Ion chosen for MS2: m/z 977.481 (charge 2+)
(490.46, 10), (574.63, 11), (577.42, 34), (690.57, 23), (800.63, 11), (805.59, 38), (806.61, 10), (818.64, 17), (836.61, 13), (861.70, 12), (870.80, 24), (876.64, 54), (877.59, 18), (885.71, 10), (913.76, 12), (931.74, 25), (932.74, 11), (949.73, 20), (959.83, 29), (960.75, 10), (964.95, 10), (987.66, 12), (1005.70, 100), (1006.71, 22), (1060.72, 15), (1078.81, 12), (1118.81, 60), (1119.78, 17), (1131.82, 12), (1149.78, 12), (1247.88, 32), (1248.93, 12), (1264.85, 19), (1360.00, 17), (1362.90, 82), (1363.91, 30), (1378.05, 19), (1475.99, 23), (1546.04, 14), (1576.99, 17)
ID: LTYTLDEIEADLSVDEK, 99%
PTMs: none
Formula: C85H136N18O34
Monoisotopic mass: 1952.9466 Da
Backbone bonds with an ion: 12 of 16
Observed mass: 1952.947 Da
Order not shown by the fragments: L1-T2, V14-K17
Fragment annotation: y_4 = 490.46; b_5-H2O = 574.63; y_5 = 577.42; y_6 = 690.57; y_7 = 805.59; y_7 iso1 = 806.61; b_7-H2O = 818.64; b_7 = 836.61; y_15-H2O(2+) = 861.70; y_15(2+) = 870.80; y_8 = 876.64; y_8 iso1 = 877.59; b_8-H2O = 931.74; b_8-H2O iso1 = 932.74; b_8 = 949.73; y_9-H2O = 987.66; y_9 = 1005.70; y_9 iso1 = 1006.71; b_9-H2O = 1060.72; b_9 = 1078.81; y_10 = 1118.81; y_10 iso1 = 1119.78; b_10-H2O = 1131.82; b_10 = 1149.78; y_11 = 1247.88; y_11 iso1 = 1248.93; b_11 = 1264.85; y_12 = 1362.90; y_12 iso1 = 1363.91; b_12 = 1378.05; y_13 = 1475.99; b_14-H2O = 1546.04; y_14 = 1576.99

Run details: Biological source: Selaginella moellendorffii. The enzyme used for digestion was trypsin. Note that the instrument was Orbitrap Fusion Lumos. Fragment m/z values are accurate only to about 0.5.